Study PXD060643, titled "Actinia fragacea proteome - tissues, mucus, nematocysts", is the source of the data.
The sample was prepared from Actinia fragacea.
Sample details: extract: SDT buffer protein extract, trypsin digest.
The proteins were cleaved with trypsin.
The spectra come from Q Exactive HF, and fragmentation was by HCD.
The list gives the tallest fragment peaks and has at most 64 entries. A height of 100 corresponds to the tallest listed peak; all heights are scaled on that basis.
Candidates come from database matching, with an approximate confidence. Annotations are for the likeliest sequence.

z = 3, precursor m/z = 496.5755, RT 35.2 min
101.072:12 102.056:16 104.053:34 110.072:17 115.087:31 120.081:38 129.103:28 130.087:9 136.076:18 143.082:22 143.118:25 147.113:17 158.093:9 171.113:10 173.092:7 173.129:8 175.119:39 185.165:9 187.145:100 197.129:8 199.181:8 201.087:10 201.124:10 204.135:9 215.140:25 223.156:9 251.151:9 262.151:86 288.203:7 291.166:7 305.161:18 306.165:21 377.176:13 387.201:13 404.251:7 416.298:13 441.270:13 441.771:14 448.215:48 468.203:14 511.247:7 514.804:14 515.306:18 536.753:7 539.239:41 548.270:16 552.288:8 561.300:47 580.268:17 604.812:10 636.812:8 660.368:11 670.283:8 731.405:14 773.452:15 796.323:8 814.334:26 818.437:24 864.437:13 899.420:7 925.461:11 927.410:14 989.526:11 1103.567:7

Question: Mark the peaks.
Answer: 175.119: y1 +R, 262.151: y2 +S, 377.176: y3 +D, 448.215: y4 +A, 561.300: y5 +I, 731.405: y7 +GL, 818.437: y8 +S, 251.151: b2 +HI, 468.203: b4 +GC[Carbamidomethyl], 539.239: b5 +A, 670.283: b6 +M, 814.334: b8 +SG, 927.410: b9 +L, 158.093: y1-NH3, 796.323: b8-H2O, 223.156: a2, 511.247: a5, 899.420: a9, 104.053: immonium M, 110.072: immonium H

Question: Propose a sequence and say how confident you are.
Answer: HIGC[Carbamidomethyl]AMSGLIADSR
Confidence: 99%